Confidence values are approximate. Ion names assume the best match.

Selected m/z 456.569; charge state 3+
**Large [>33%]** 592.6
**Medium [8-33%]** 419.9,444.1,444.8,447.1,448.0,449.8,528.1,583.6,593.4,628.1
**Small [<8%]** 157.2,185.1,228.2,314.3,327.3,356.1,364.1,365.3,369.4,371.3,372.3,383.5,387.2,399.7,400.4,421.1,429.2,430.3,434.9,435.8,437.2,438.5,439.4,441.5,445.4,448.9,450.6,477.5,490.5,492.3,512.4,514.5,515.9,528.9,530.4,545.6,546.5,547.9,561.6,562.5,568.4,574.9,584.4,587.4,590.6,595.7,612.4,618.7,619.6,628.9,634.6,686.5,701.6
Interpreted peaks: 592.6: y10++, 528.1: y9++, 419.9: y7++, 628.1: y11++, 583.6: y10-H2O++, 369.4: y3
Proposed peptide: LAETDSRPEPPR (confident, 99%)
Mods: none
Bonds covered: 5 of 11
Species: Selaginella moellendorffii

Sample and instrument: This one is from Selaginella moellendorffii. Enzymatic digestion was performed using trypsin. Instrument used: Orbitrap Fusion Lumos. Fragments were measured at unit resolution, so match them within 0.5 m/z.